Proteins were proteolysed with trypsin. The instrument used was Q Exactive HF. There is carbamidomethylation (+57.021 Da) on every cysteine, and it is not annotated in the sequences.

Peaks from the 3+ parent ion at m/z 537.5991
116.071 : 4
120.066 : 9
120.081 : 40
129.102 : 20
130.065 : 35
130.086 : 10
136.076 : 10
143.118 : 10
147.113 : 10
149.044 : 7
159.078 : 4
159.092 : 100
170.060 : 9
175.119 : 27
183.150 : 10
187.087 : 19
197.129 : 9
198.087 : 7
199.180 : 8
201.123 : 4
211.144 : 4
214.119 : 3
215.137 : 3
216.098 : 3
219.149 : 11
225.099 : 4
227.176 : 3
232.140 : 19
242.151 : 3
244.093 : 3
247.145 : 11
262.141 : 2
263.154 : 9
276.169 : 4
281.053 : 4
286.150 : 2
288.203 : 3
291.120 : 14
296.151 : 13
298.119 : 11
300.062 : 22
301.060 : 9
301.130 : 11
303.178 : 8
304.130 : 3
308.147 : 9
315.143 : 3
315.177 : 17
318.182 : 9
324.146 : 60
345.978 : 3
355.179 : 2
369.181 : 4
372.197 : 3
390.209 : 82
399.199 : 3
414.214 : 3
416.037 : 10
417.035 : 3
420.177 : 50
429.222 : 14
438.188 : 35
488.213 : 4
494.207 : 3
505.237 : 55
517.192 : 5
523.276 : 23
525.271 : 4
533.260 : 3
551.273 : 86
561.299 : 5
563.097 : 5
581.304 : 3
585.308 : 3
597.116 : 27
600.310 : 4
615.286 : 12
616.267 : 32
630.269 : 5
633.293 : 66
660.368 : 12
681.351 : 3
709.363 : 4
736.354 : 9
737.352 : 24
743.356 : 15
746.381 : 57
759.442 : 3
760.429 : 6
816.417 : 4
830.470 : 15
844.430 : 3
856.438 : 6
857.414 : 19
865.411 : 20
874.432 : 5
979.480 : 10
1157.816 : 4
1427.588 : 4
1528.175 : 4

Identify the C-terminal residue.
R (arginine).

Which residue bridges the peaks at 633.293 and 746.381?
The gap amounts to 113.088; the matching residue is leucine or isoleucine (L/I) at residue mass 113.084.

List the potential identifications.
1. HWNIWQIQDSAGR [very high]

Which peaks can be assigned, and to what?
{"immonium W": 159.092, "y1": 175.119, "SAG-H2O internal": 198.087, "SAG internal": 216.098, "y2": 232.140, "QI internal": 242.151, "QD internal": 244.093, "y3-NH3": 286.150, "a2": 296.151, "WN internal": 301.130, "y3": 303.178, "y6-H2O++": 308.147, "WQ internal": 315.143, "b2": 324.146, "b5++": 369.181, "y4-H2O": 372.197, "y4": 390.209, "WNI internal": 414.214, "b3-H2O": 420.177, "b3": 438.188, "y5-NH3": 488.213, "y5": 505.237, "a4": 523.276, "b4-H2O": 533.260, "b4": 551.273, "y6-H2O": 615.286, "y6-NH3": 616.267, "y6": 633.293, "b5": 737.352, "y7": 746.381, "y8-NH3": 857.414, "b6": 865.411, "y8": 874.432}

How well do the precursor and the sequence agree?
The calculated m/z is 537.5989, so the error is +0.3 ppm.

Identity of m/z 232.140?
The ion observed at m/z 232.140 is y2. It represents the last 2 residues (GR), charge 1+.

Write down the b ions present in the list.
b2, b3, b4, b5 and b6.

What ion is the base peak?
m/z 159.092 is immonium W: the immonium ion of tryptophan.